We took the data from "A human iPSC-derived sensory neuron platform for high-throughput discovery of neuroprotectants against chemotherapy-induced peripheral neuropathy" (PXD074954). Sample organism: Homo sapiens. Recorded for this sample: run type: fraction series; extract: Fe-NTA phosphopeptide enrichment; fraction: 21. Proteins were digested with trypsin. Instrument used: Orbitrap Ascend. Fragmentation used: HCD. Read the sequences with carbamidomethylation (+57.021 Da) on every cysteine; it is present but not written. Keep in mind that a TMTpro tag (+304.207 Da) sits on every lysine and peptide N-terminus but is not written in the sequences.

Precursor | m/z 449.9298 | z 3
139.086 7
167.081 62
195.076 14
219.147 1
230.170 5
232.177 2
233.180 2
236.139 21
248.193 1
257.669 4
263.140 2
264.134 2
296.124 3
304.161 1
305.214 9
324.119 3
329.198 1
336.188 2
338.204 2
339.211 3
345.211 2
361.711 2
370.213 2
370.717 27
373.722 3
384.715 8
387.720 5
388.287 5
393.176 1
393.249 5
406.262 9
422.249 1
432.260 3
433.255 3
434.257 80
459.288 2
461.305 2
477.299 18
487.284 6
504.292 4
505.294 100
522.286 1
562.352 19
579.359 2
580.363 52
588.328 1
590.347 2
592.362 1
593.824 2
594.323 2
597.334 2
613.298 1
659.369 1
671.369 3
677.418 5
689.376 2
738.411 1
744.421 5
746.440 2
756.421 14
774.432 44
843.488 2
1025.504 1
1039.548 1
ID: EAPS(-h2o)PEK [highly likely]
Modified residues: dehydration on S4; Molecular formula: C48[13C]14H100N10[15N]4O18; Monoisotopic mass: 1346.7691 Da; Intensity explained: 65%; Cleavages seen: 5 of 6; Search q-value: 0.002; From protein: Unconventional myosin-IXb (MYO9B, Q13459); Protein positions: 1119-1125
Ions assigned: 505.294 -> b2, 434.257 -> b1, 167.081 -> PS(-h2o) internal, 580.363 -> y2, 562.352 -> y2-H2O, 477.299 -> a2, 406.262 -> a1, 305.214 -> tag ion, 139.086 -> PS(-h2o)-CO internal, 487.284 -> b2-H2O, 677.418 -> y3, 296.124 -> S(-h2o)PE internal, 339.211 -> y3++, 671.369 -> b4, 373.722 -> y4++, 264.134 -> PS(-h2o)P internal, 843.488 -> y5, 746.440 -> y4, 422.249 -> y5++, 393.176 -> PS(-h2o)PE internal